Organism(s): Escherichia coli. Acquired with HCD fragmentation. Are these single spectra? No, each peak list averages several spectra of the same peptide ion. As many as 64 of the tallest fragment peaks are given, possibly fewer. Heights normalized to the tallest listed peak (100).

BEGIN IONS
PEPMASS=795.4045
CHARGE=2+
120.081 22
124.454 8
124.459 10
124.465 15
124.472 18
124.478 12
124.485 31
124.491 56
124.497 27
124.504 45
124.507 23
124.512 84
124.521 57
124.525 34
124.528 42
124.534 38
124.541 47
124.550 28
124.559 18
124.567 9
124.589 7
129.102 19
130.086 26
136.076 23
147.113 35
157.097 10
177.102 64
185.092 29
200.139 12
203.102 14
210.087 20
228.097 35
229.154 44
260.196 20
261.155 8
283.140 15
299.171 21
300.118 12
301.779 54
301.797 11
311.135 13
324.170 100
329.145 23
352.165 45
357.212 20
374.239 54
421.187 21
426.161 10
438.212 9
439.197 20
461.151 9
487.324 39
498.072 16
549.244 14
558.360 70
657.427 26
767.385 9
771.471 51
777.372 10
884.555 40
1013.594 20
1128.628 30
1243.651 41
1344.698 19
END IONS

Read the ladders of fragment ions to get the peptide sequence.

Precursor neutral mass is 1588.794 Da (m/z 795.4045, charge state 2+).

Series: y; read from: C-terminus; start: water plus a proton (19.018):
y1 147.113: +128.095 = K
y2 260.196: +113.083 = L/I
y3 374.239: +114.043 = N
y4 487.324: +113.085 = L/I
y5 558.360: +71.036 = A
y6 657.427: +99.067 = V
y7 771.471: +114.044 = N
y8 884.555: +113.084 = L/I
y9 1013.594: +129.039 = E
y10 1128.628: +115.034 = D
y11 1243.651: +115.023 = D
y12 1344.698: +101.047 = T
Between the last y ion and the whole peptide (MH+): 245.10 = a stretch of undetermined residues

So far the sequence reads [gap 245.10]TDDELNVALNLK, with masses in place of the unread parts. Any L could be I.

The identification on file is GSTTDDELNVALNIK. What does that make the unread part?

245.10: GST, 245.101 by calculation
The peptide's calculated mass is 1588.794 Da.

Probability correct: 99%
Fragment annotation: 129.102 = y_1-H2O, 130.086 = y_1-NH3, 147.113 = y_1, 228.097 = b_3-H2O, 260.196 = y_2, 299.171 = internal-ALN, 329.145 = b_4-H2O, 357.212 = y_3-NH3, 374.239 = y_3, 461.151 = internal-TDDE, 487.324 = y_4, 558.360 = y_5, 657.427 = y_6, 771.471 = y_7, 884.555 = y_8, 1013.594 = y_9, 1128.628 = y_10, 1243.651 = y_11, 1344.698 = y_12